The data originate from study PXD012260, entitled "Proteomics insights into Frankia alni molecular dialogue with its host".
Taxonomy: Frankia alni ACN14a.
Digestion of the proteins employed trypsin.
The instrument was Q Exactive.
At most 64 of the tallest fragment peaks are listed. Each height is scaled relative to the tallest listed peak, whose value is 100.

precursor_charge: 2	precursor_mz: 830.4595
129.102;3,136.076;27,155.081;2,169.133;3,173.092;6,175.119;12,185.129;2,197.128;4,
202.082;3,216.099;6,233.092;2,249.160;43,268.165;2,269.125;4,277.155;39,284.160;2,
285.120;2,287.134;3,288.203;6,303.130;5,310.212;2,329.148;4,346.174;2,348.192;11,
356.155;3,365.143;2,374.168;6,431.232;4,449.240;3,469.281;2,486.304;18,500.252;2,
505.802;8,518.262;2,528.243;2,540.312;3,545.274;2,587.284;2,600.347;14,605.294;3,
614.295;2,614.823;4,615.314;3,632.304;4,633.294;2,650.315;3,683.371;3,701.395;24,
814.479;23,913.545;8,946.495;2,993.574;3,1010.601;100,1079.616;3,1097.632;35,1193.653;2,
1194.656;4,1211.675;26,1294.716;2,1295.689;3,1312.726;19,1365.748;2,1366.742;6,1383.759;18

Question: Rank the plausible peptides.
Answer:
* YLATNSPVLTNPTLR [0.99]

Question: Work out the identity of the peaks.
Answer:
y(1) 175.119
y(2) 288.203
y(4) 486.304
y(5) 600.347
y(6) 701.395
y(7) 814.479
y(8) 913.545
y(9) 1010.601
y(9) 2+ 505.802
y(10) 1097.632
y(11) 1211.675
y(12) 1312.726
y(13) 1383.759
b(2) 277.155
b(3) 348.192
b(4) 449.240
b(6) 650.315
y(4)-NH3 469.281
y(9)-NH3 993.574
y(10)-H2O 1079.616
y(10)-H2O 2+ 540.312
y(11)-NH3 1194.656
y(12)-H2O 1294.716
y(12)-NH3 1295.689
y(13)-H2O 1365.748
y(13)-NH3 1366.742
b(4)-H2O 431.232
b(5)-H2O 545.274
b(6)-H2O 632.304
b(6)-NH3 633.294
a(2) 249.160
int AT-H2O 155.081
int PV-CO 169.133
int AT 173.092
int LA 185.129
int PV 197.128
int NS 202.082
int TN 216.099
int ATN-H2O 269.125
int SPV 284.160
int TNS-H2O 285.120
int ATN 287.134
int TNS 303.130
int PVL 310.212
int ATNS 374.168
imm(Y) 136.076

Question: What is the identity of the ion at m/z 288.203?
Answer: At m/z 288.203: y(2), corresponding to the last 2 residues (LR), charge 1+.

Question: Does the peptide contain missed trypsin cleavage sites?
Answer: None were missed.

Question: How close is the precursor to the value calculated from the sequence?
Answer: Since the calculated m/z is 830.4569, the error works out to +3.2 ppm.

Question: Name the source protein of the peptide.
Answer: Secreted FAD-linked oxidase (FRAAL4636, Q0RGV8), residues 367 to 381.